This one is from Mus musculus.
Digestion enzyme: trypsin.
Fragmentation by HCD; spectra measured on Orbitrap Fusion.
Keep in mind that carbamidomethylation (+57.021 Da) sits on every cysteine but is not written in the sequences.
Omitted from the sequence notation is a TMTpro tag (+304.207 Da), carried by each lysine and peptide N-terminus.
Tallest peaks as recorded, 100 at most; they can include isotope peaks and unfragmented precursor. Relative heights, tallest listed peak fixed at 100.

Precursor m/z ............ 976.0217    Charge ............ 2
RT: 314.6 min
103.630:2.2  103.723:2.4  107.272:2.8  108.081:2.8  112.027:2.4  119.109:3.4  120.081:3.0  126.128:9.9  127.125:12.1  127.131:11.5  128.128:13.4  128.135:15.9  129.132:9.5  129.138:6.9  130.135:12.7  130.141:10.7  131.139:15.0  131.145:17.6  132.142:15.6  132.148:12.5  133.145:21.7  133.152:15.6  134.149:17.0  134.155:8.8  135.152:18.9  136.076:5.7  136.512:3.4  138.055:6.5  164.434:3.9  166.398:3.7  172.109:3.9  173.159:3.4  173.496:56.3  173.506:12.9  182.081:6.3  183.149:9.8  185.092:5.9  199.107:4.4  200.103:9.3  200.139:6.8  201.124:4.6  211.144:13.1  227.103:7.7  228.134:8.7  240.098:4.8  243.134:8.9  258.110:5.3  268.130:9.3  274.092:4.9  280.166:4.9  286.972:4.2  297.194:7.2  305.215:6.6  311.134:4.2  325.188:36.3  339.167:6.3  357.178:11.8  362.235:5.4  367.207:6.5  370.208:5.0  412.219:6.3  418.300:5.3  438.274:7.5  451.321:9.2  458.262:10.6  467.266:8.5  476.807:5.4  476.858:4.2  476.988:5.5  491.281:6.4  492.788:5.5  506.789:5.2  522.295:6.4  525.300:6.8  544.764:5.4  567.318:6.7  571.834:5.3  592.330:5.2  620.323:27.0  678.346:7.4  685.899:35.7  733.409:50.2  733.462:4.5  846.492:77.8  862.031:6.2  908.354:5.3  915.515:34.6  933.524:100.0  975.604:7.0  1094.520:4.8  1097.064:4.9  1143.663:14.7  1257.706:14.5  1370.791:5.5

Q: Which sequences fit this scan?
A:
  GEELLSPLNLEQAAY (confidence 0.99)

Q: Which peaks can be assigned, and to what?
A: reporter at 126.13; reporter at 127.13; reporter at 127.13; reporter at 128.13; reporter at 128.14; reporter at 129.13; reporter at 129.14; reporter at 130.14; reporter at 130.14; reporter at 131.14; reporter at 131.15; reporter at 132.14; reporter at 132.15; reporter at 133.15; reporter at 133.15; reporter at 134.15; reporter at 134.16; reporter at 135.15; Imm-Y at 136.08; internal-QA-CO at 172.11; y1 at 182.08; internal-PL-CO at 183.15; internal-SP at 185.09; internal-QA at 200.10; internal-LN-CO at 200.14; internal-LS at 201.12; internal-PL at 211.14; internal-LN at 228.13; internal-EQ-H2O at 240.10; internal-EL at 243.13; internal-EQ at 258.11; whole tag at 305.22; internal-PLN at 325.19; internal-NLE-H2O at 339.17; internal-NLE at 357.18; b1 at 362.24; internal-SPLN at 412.22; internal-PLNL at 438.27; b2 at 491.28; internal-PLNLE at 567.32; a3 at 592.33; b3 at 620.32; b4 at 733.41; b5 at 846.49; b6-H2O at 915.52; b6 at 933.52; b8 at 1143.66; b9 at 1257.71; b10 at 1370.79

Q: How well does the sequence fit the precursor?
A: The deviation from the calculated m/z of 976.0208 is +0.9 ppm.

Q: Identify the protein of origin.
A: Unconventional myosin-Ic (Myo1c, Q9WTI7), residues 362 to 376.

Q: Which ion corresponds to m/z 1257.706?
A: The peak at m/z 1257.706 is assigned to b9, which represents the first 9 residues (GEELLSPLN), charge 1+.

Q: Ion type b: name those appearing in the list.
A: b1, b2, b3, b4, b5, b6, b8, b9 and b10.